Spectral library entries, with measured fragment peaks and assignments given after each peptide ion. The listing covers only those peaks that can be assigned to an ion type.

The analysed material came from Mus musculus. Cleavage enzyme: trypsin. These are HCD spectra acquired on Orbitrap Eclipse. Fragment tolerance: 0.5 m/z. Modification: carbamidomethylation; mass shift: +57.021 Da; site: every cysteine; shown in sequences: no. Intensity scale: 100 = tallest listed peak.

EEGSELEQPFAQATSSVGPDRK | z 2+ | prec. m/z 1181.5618
241.16 ... 24 "b2-H2O"
259.10 ... 25 "b2"
303.31 ... 65 "y2"
385.10 ... 42 "b4-H2O"
514.24 ... 100 "b5-H2O"
532.25 ... 49 "b5"
572.23 ... 83 "y5"
627.23 ... 42 "b6-H2O"
645.20 ... 31 "b6"
671.53 ... 23 "y6"
756.26 ... 25 "b7-H2O"
758.35 ... 39 "y7"
774.27 ... 74 "b7"
845.46 ... 58 "y8"
846.38 ... 25 "y8 13C"
902.35 ... 24 "b8"
946.53 ... 54 "y9"
947.42 ... 32 "y9 13C"
1017.58 ... 66 "y10"
Certainty: 99%